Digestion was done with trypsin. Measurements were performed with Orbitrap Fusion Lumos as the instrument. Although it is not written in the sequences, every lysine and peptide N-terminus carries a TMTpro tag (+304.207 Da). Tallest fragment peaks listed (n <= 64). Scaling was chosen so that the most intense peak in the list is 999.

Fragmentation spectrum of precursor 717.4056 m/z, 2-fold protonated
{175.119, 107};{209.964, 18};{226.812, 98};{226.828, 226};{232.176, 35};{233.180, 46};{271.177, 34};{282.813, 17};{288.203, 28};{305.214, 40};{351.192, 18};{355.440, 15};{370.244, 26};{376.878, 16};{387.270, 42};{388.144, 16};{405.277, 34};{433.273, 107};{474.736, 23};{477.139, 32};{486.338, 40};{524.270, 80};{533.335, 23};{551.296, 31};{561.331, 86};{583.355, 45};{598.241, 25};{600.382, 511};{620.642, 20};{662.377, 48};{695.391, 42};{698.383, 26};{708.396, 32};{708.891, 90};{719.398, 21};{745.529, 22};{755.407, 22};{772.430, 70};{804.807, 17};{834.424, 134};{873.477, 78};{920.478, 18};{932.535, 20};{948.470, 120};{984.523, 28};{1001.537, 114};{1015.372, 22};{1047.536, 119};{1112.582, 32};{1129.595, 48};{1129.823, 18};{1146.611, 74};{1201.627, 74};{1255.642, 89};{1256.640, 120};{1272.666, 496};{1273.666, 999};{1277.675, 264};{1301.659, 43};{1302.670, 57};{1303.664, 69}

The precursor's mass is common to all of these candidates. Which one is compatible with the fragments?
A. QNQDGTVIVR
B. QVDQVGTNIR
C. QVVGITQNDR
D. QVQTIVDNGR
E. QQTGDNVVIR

Candidate E.

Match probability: 0.99
What each peak is: y5+ (600.382); b5+ (834.424); b6+ (948.470); b7+ (1047.536); y9+ (1001.537); b1+ (433.273); y1+ (175.119); precursor-NH3++ (708.891); b2+ (561.331); y8+ (873.477); b8+ (1146.611); y7+ (772.430); b3+ (662.377); y5-NH3+ (583.355); y3+ (387.270); y4+ (486.338); cleaved tag (305.214); y2-NH3+ (271.177); a1+ (405.277); precursor-H2O++ (708.396); y2+ (288.203); y3-NH3+ (370.244); y6-NH3+ (698.383); a2+ (533.335); y7-NH3+ (755.407); b4+ (719.398); a6+ (920.478); int TGDN (388.144)